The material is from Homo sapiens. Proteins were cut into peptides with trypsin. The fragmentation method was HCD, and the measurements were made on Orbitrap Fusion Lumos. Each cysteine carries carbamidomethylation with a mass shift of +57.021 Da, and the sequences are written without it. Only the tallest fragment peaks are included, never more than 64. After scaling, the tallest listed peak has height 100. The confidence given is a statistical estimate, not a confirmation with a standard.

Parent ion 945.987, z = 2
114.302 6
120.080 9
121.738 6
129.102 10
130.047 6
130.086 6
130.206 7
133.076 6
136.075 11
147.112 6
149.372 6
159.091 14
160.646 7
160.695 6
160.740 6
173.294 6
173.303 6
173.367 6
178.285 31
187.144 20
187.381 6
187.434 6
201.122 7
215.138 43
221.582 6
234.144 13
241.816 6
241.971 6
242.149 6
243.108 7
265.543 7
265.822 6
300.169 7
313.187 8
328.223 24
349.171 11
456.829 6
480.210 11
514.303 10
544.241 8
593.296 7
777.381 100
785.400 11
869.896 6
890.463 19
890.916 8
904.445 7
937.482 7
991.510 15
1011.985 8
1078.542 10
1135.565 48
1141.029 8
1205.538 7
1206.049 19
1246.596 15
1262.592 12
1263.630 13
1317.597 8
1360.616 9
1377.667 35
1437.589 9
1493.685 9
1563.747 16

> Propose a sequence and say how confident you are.
TLLWNQGSTLPSLMDSK (secure, 99%)

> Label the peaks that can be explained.
mz,ion
147.112,y1+
234.144,y2+
349.171,y3+
480.210,y4+
593.296,y5+
777.381,y7+
890.463,y8+
991.510,y9+
1078.542,y10+
1135.565,y11+
1263.630,y12+
1377.667,y13+
1563.747,y14+
215.138,b2+
328.223,b3+
514.303,b4+
129.102,y1-H2O+
130.086,y1-NH3+
1246.596,y12-NH3+
187.144,a2+
201.122,internal SL
243.108,internal NQ
300.169,internal LW
544.241,internal PSLMD
159.091,W immonium